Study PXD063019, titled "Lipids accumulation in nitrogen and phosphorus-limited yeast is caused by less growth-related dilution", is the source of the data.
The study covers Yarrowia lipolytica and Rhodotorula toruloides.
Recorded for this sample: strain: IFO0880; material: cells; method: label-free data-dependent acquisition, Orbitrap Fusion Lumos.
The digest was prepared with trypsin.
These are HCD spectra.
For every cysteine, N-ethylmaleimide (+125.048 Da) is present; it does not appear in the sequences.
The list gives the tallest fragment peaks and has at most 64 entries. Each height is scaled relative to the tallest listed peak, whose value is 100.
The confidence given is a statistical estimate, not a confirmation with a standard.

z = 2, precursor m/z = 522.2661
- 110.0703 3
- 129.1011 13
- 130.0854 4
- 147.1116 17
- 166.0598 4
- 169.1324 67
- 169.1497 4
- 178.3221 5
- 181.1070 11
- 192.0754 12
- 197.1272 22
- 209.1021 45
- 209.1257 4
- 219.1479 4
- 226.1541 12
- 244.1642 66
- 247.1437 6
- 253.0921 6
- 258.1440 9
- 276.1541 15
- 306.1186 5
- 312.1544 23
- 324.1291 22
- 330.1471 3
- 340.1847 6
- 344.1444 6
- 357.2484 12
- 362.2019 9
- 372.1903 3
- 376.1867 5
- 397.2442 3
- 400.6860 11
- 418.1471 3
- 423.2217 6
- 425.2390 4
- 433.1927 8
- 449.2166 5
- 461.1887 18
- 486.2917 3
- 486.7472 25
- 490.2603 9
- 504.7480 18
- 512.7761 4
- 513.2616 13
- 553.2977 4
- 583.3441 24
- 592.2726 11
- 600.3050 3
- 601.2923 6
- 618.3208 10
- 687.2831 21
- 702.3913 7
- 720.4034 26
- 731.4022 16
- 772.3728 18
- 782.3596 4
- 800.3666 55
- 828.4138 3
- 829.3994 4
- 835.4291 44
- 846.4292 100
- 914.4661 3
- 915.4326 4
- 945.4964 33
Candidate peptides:
1. AHDHPELPK, probability 99%
PTMs: none
Molecular formula: C46H70N14O14
Theoretical neutral mass: 1042.5196 Da
Intensity explained: 54%
Peptide ends: one end was not made by the enzyme
Residues whose order the peaks leave open: none
Fragment ions:
- 110.0703 3 = imm. H
- 129.1011 13 = y1-18
- 130.0854 4 = y1-17
- 147.1116 17 = y1
- 166.0598 4 = unknown
- 169.1324 67 = unknown
- 169.1497 4 = unknown
- 178.3221 5 = unknown
- 181.1070 11 = a2
- 192.0754 12 = unknown
- 197.1272 22 = unknown
- 209.1021 45 = b2
- 209.1257 4 = unknown
- 219.1479 4 = unknown
- 226.1541 12 = y2-18
- 244.1642 66 = y2
- 247.1437 6 = unknown
- 253.0921 6 = int HD
- 258.1440 9 = unknown
- 276.1541 15 = unknown
- 306.1186 5 = b3-18
- 312.1544 23 = unknown
- 324.1291 22 = b3
- 330.1471 3 = unknown
- 340.1847 6 = int PEL
- 344.1444 6 = b6^2+
- 357.2484 12 = y3
- 362.2019 9 = unknown
- 372.1903 3 = unknown
- 376.1867 5 = unknown
- 397.2442 3 = unknown
- 400.6860 11 = b7^2+
- 418.1471 3 = unknown
- 423.2217 6 = unknown
- 425.2390 4 = unknown
- 433.1927 8 = a4
- 449.2166 5 = b8^2+
- 461.1887 18 = b4
- 486.2917 3 = y4
- 486.7472 25 = y8^2+
- 490.2603 9 = unknown
- 504.7480 18 = unknown
- 512.7761 4 = unknown
- 513.2616 13 = prec-18^2+
- 553.2977 4 = unknown
- 583.3441 24 = y5
- 592.2726 11 = unknown
- 600.3050 3 = unknown
- 601.2923 6 = unknown
- 618.3208 10 = unknown
- 687.2831 21 = b6
- 702.3913 7 = y6-18
- 720.4034 26 = y6
- 731.4022 16 = unknown
- 772.3728 18 = a7
- 782.3596 4 = b7-18
- 800.3666 55 = b7
- 828.4138 3 = unknown
- 829.3994 4 = unknown
- 835.4291 44 = y7
- 846.4292 100 = unknown
- 914.4661 3 = unknown
- 915.4326 4 = unknown
- 945.4964 33 = unknown